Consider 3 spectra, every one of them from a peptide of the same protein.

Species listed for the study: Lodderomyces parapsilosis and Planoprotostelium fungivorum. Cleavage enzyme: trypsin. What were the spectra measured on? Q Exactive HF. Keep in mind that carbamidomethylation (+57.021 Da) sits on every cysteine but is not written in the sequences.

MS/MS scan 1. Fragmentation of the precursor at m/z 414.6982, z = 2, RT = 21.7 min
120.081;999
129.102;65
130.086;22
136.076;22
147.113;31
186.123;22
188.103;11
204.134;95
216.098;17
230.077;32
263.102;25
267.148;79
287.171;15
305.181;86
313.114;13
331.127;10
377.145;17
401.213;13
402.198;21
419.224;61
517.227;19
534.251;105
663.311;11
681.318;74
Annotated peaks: 120.081 -> imm. F | 534.251 -> y5 | 204.134 -> y2 | 305.181 -> y3 | 267.148 -> a2 | 681.318 -> y6 | 129.102 -> y1-H2O | 419.224 -> y4 | 230.077 -> internal DN | 147.113 -> y1 | 263.102 -> internal FD | 130.086 -> y1-NH3 | 186.123 -> y2-H2O | 402.198 -> y4-NH3 | 517.227 -> y5-NH3 | 216.098 -> internal NT | 377.145 -> internal FDN | 287.171 -> y3-H2O | 313.114 -> internal DNT-H2O | 401.213 -> y4-H2O | 663.311 -> y6-H2O | 188.103 -> internal NT-CO | 331.127 -> internal DNT
Sequence: FFDNTGK
Estimated confidence: 0.99

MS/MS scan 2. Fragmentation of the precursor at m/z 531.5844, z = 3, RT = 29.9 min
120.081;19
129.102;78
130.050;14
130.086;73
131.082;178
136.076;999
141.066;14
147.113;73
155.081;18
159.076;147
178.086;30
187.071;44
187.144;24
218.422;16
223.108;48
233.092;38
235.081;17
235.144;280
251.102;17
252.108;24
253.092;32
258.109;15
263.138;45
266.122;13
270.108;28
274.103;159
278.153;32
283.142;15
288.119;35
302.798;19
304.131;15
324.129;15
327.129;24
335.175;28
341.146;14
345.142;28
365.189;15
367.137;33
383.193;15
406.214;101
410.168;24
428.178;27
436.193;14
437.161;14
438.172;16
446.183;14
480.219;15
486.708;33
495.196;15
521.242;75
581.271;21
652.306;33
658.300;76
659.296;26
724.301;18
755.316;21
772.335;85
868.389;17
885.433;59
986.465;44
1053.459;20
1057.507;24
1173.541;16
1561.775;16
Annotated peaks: 136.076 -> imm. Y | 235.144 -> a2 | 131.082 -> internal SA-CO | 274.103 -> internal SAD | 159.076 -> internal SA | 406.214 -> y4 | 772.335 -> y7 | 129.102 -> y1-H2O | 658.300 -> y6 | 521.242 -> y5 | 130.086 -> y1-NH3 | 147.113 -> y1 | 885.433 -> y8 | 223.108 -> internal YS-CO | 263.138 -> b2 | 986.465 -> y9 | 187.071 -> internal AD | 233.092 -> internal YS-H2O | 288.119 -> internal DAT | 367.137 -> internal NHD | 253.092 -> internal HD | 278.153 -> y2 | 345.142 -> internal SADA | 270.108 -> internal DAT-H2O | 335.175 -> y3 | 252.108 -> internal NH | 1057.507 -> y10 | 755.316 -> y7-NH3 | 868.389 -> y8-NH3 | 251.102 -> internal YS | 438.172 -> internal NHDA | 258.109 -> internal ADA | 324.129 -> internal HDA | 480.219 -> internal LNHD | 141.066 -> internal SA-H2O
Sequence: VYSADATLNHDAGMK
Estimated confidence: 0.99

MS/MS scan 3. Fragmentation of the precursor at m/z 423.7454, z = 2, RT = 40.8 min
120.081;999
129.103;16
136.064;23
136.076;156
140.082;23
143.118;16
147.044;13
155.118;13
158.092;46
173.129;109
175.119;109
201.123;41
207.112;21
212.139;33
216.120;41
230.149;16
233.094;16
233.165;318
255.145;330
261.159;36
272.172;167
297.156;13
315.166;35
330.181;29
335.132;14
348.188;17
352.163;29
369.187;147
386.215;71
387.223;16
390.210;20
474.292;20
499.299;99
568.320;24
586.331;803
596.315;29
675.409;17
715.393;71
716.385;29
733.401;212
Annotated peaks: 120.081 -> imm. F | 586.331 -> y5 | 255.145 -> y2-NH3 | 233.165 -> a2 | 733.401 -> y6 | 272.172 -> y2 | 369.187 -> y3-NH3 | 175.119 -> y1 | 173.129 -> internal SI-CO | 499.299 -> y4 | 386.215 -> y3 | 715.393 -> y6-H2O | 158.092 -> y1-NH3 | 201.123 -> internal SI | 261.159 -> b2 | 315.166 -> internal SIN | 330.181 -> b3-H2O | 568.320 -> y5-H2O | 348.188 -> b3 | 297.156 -> internal SIN-H2O
Sequence: LFSINPR
Estimated confidence: 0.99

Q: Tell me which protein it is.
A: X8 domain-containing protein (PROFUN_12155, A0A2P6N8B9, Planoprotostelium fungivorum).

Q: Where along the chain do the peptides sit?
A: FFDNTGK (27-33), VYSADATLNHDAGMK (76-90), LFSINPR (107-113).

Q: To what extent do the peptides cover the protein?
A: They cover 29 of 575 residues (5%).